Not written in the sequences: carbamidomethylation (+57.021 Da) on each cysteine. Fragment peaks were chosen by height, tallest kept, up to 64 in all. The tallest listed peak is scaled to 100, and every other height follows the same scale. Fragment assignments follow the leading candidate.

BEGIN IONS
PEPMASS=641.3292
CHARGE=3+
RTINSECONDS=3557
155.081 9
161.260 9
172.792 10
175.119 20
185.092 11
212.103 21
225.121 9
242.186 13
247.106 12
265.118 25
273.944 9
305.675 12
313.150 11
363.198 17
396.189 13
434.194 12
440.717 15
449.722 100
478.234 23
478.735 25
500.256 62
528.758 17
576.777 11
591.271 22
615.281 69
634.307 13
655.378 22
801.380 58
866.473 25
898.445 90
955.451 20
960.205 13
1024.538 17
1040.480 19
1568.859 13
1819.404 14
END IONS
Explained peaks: 175.119 is y1+ +R, 363.198 is y3+ +TS, 500.256 is y4+ +H, 615.281 is y5+ +D, 801.380 is y7+ +SV, 898.445 is y8+ +P, 449.722 is y8++, 955.451 is y9+ +G, 478.234 is y9++, 528.758 is y10++ +T, 634.307 is y12++ +PN, 242.186 is b2+ +KI, 655.378 is b7+, 866.473 is b9+ +PN, 1024.538 is b11+ +TG, 440.717 is y8-H2O++, 576.777 is y11-H2O++, 155.081 is GP internal, 185.092 is PS internal, 212.103 is PN internal, 313.150 is TPN internal, 478.735 is y9++ isotope
Interpretation: KIGPTGTPNTGPSVDHTSR
Chance of being right: 0.99
Mods: none | Calculated monoisotopic mass: 1920.9654 Da | Mass error: +0.2 ppm | Matched intensity: 78% | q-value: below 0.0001 | Protein: MAM and LDL-receptor class A domain-containing protein 1 (TRIADDRAFT_59472, B3S5T8) | Position in protein: 504-522 | Neutral mass: 1920.966 Da | Residues the ladder does not order: K1-I2, G3-T7, P8-N9, S13-V14, T17-S18

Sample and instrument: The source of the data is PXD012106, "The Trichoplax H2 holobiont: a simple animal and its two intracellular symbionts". The biological source of the sample is Trichoplax sp. H2. Conditions of this sample: material: whole animals. Protease used: trypsin. The measurements used Q Exactive as the mass spectrometer and HCD for fragmentation.